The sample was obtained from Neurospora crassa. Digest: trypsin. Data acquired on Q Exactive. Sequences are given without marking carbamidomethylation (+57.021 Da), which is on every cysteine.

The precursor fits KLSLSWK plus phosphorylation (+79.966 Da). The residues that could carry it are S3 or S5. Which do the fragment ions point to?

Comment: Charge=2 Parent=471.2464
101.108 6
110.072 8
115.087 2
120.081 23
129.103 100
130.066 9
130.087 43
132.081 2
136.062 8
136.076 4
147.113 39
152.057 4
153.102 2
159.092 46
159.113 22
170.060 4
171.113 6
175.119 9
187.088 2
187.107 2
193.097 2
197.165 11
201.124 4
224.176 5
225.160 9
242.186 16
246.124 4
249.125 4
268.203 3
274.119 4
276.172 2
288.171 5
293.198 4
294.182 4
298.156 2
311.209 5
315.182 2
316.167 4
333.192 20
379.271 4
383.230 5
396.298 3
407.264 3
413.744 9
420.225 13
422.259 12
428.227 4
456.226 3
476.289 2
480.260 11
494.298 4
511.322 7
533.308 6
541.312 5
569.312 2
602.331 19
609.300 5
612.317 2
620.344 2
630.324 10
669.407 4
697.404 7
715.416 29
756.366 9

The modification lies on S3, hence KLS[Phospho]LSWK. The observation of y3 at 420.225 and y4 at 533.308 is consistent with S3 and inconsistent with S5.

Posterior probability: 0.99
Marked peaks: 101.108 = a1; 129.103 = y1-H2O; 130.087 = y1-NH3; 147.113 = y1; 159.092 = imm W; 201.124 = internal LS; 224.176 = b2-H2O; 225.160 = b2-NH3; 242.186 = b2; 246.124 = internal SW-CO; 274.119 = internal SW; 311.209 = b3-H3PO4; 315.182 = y2-H2O; 316.167 = y2-NH3; 333.192 = y2; 420.225 = y3; 422.259 = p-H3PO4^2+; 511.322 = b5-H3PO4; 533.308 = y4; 602.331 = y5-H3PO4; 609.300 = b5; 697.404 = b6-H3PO4; 715.416 = y6-H3PO4